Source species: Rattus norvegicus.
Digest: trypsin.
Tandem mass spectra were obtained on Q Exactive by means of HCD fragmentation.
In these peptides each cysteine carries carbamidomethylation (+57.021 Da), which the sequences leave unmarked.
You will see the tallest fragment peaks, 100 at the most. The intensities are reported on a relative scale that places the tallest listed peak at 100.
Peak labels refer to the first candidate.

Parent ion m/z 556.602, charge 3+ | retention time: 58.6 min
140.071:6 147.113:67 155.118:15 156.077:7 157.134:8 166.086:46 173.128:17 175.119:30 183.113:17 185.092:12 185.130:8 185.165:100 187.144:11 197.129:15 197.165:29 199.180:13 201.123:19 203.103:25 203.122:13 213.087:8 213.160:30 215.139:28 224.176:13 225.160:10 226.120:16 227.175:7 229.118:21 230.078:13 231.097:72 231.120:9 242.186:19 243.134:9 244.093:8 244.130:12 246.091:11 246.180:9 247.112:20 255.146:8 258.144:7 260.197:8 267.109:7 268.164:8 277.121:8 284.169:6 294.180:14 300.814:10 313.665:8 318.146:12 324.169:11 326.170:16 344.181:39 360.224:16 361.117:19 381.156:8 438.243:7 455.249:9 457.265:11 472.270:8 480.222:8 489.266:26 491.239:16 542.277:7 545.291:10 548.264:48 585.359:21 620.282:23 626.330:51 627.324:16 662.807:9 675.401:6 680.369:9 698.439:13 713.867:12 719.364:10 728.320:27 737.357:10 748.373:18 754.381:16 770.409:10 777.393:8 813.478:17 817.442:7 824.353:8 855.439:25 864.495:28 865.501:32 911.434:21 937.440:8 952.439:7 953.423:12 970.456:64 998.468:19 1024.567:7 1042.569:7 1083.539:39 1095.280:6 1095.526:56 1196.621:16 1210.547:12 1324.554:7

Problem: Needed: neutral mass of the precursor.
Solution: Evaluating 3 × (m/z − 1.00728) gives 1666.784 Da.

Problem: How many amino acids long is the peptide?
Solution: The peptide has 14 residues.

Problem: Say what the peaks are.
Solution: {"y1": 175.119, "y4": 491.239, "y5": 620.282, "y6": 748.373, "y7": 911.434, "y8": 998.468, "y9": 1095.526, "y9++": 548.264, "y10": 1210.547, "y11++": 662.807, "y12++": 728.320, "b2": 213.160, "a2": 185.165, "MND internal": 361.117}

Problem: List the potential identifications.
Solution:
- IVMNDPSYKENAMR [0.99]
Looks chimeric with: VM[Oxidation]ALELGPHK [z=2] - y1 147.113, b2 247.112, y2 284.169, b3 318.146, y4 438.243, y6 680.369, y8 864.495